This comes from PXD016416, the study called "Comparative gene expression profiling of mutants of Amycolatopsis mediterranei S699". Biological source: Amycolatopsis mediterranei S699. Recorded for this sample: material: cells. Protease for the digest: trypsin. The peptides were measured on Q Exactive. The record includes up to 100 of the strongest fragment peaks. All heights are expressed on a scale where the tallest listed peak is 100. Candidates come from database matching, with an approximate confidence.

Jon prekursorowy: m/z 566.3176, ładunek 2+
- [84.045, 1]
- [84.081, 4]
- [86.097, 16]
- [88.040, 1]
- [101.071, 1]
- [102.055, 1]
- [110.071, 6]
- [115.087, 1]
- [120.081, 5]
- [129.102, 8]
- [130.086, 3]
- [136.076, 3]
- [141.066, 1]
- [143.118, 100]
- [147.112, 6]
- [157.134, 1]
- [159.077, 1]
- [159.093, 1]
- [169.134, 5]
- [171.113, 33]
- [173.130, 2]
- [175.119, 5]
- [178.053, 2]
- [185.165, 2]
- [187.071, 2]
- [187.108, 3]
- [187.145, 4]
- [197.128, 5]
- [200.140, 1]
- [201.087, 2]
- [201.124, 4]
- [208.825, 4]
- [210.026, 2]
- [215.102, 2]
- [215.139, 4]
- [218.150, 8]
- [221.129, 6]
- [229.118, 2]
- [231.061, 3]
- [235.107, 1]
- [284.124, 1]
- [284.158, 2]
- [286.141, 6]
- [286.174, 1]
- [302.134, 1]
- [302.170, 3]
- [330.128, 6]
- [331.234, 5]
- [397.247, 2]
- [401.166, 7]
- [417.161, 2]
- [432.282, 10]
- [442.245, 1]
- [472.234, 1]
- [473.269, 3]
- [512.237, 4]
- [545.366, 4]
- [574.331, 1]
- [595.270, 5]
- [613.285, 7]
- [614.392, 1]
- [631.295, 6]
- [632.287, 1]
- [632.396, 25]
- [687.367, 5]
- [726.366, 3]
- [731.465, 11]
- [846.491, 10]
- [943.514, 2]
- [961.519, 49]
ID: AVDDVSLTIAK
ID confidence: 0.99
Modified residues: none
Bonds covered: 9 of 10
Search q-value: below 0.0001
From protein: Dipeptide/oligopeptide/nickel ABC transporter ATPase (RAM_41225, A0A9R0P5P4)
Location: 340-350
Organism: Amycolatopsis mediterranei
Neutral mass: 1130.621 Da
Peaks accounted for:
| m/z | ion |
|---|---|
| 143.12 | a2 |
| 961.52 | y9 |
| 171.11 | b2 |
| 632.40 | y6 |
| 86.10 | immonium L/I |
| 731.47 | y7 |
| 846.49 | y8 |
| 432.28 | y4 |
| 129.10 | y1-H2O |
| 218.15 | y2 |
| 401.17 | b4 |
| 330.13 | int(VDD) |
| 286.14 | b3 |
| 147.11 | y1 |
| 331.23 | y3 |
| 197.13 | int(LT-H2O) |
| 84.08 | immonium K-NH3 |
| 201.12 | y2-NH3 |
| 215.14 | int(LT) |
| 187.15 | int(LT-CO) |
| 545.37 | y5 |
| 187.11 | int(VS) |
| 231.06 | int(DD) |
| 302.17 | int(SLT) |
| 130.09 | y1-NH3 |
| 417.16 | int(DDVS) |
| 215.10 | int(VD) |
| 284.16 | int(SLT-H2O) |
| 943.51 | y9-H2O |
| 302.13 | int(DVS) |
| 286.17 | int(TIA) |
| 200.14 | y2-H2O |
| 614.39 | y6-H2O |
| 284.12 | int(DVS-H2O) |
| 88.04 | immonium D |